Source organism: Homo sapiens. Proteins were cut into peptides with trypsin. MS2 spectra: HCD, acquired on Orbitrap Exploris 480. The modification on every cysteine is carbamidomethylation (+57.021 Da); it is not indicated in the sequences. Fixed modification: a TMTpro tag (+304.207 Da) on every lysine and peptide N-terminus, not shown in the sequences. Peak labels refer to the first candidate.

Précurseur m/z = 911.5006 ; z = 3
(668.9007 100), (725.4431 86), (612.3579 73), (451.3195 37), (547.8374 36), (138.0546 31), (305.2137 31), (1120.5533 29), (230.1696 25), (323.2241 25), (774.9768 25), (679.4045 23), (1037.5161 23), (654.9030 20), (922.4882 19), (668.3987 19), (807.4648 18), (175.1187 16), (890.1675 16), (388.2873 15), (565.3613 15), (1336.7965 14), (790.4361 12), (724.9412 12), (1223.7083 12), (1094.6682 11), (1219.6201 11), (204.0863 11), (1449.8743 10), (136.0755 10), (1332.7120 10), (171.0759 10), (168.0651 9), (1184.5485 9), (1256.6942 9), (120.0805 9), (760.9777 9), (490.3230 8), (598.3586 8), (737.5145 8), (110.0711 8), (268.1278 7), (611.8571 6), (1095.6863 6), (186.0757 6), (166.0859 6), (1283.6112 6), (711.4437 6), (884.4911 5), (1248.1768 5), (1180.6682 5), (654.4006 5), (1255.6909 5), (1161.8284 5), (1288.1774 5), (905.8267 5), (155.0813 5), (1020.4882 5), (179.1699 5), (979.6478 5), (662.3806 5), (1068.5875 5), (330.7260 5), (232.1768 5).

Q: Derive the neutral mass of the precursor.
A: Result 2731.480 Da; calc: (m/z − 1.00728) × 3.

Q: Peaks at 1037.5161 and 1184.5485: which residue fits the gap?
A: The separation is 147.0324, consistent with methionine (M) with oxidation at residue mass 147.0354.

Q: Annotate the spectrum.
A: 305.2137 tag ion, 451.3195 y1, 490.3230 b3²⁺, 547.8374 b4²⁺, 565.3613 y2, 612.3579 b5²⁺, 662.3806 y3-NH3, 668.9007 b6²⁺, 679.4045 y3, 725.4431 b7²⁺, 737.5145 b1, 774.9768 b8²⁺, 790.4361 y4-NH3, 807.4648 y4, 890.1675 prec-CH4SO³⁺, 905.8267 prec-NH3³⁺, 922.4882 y5, 979.6478 b3, 1020.4882 y6-NH3, 1037.5161 y6, 1094.6682 b4, 1120.5533 y7-CH4SO, 1184.5485 y7, 1219.6201 y8-CH4SO, 1223.7083 b5, 1283.6112 y8, 1332.7120 y9-CH4SO, 1336.7965 b6, 1449.8743 b7

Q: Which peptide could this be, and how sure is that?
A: KLEDEILVM(+15.99)DDQNNK
Confidence in the match: confident, 99%

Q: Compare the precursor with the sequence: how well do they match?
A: The calculated m/z comes out at 911.5034, for an error of -3.1 ppm.

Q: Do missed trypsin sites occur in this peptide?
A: Cleavage was missed after K1, for a total of 1.